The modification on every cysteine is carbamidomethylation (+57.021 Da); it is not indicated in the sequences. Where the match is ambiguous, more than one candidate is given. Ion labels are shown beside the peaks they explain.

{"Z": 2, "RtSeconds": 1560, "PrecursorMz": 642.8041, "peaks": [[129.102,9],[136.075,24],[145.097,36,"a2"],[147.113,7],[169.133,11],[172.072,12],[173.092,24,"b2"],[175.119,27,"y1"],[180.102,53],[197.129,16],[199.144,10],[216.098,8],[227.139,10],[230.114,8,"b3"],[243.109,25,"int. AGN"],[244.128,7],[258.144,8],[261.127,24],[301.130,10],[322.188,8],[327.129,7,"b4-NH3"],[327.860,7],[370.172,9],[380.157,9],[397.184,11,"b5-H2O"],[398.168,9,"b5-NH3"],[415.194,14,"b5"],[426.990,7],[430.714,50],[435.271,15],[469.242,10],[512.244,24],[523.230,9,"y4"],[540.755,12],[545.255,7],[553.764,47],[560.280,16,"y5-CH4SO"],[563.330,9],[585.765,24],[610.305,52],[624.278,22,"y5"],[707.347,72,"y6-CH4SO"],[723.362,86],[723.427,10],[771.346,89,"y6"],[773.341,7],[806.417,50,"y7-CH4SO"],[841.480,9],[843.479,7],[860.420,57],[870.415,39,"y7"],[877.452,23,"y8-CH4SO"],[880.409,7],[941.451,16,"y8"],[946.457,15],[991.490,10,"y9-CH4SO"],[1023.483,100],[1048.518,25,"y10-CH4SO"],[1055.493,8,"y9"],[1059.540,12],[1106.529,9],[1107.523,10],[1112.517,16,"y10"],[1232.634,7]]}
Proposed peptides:
- TAGNAVFTNSM[+15.9949]R (secure, 99%)
Modified residues: oxidation on M11 | Calculated mass: 1283.5928 Da | Bonds covered: 8 of 11 | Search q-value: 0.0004 | Protein match: T9SS sorting signal type C domain-containing protein (Fjoh_0803, A5FLT3) | Protein positions: 862-873 | Taxon: Flavobacterium johnsoniae | Precursor neutral mass: 1283.594 Da | Order taken from the database: T1-A2, N9-M11

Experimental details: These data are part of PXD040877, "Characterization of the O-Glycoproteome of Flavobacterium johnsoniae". Sample organism: Flavobacterium johnsoniae UW101. Conditions of this sample: strain: UW101; extract: SDS-PAGE gel bands, trypsin digest. Enzyme: trypsin. Source instrument: Orbitrap Fusion Lumos.